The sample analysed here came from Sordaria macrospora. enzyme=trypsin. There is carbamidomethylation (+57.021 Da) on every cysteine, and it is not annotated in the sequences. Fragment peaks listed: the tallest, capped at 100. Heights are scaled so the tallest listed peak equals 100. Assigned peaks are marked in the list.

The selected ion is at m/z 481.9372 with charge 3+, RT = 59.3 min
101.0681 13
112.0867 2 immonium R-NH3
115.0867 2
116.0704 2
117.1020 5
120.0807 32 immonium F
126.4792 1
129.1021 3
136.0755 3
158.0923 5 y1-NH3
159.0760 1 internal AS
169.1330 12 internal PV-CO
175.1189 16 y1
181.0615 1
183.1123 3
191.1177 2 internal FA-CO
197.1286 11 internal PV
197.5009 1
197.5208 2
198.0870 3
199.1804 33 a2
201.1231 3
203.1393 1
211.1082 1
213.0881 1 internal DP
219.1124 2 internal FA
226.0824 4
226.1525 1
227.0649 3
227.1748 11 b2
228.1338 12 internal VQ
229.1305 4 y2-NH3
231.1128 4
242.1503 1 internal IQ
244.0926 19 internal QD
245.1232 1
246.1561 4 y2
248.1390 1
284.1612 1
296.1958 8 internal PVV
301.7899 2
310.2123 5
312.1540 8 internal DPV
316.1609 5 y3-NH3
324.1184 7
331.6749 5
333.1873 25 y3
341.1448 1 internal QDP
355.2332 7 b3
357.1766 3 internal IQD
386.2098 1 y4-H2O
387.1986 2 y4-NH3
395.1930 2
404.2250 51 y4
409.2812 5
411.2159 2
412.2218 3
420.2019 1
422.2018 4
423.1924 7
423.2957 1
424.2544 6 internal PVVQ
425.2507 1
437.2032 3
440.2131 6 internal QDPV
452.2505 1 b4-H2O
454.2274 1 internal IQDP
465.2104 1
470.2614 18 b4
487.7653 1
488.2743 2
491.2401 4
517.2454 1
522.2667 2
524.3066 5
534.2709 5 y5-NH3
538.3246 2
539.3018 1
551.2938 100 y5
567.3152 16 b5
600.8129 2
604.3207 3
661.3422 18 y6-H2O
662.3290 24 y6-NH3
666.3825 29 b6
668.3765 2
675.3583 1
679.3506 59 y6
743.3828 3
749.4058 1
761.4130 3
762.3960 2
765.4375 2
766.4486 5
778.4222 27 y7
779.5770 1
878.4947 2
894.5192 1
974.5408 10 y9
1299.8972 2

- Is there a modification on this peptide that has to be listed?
  No, none to report.

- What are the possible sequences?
  LIQDPVVQFASAR
Conf.: 99%

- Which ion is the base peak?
  m/z 551.2938 is y5: the last 5 residues (FASAR), charge 1+.

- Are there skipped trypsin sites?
  No missed sites.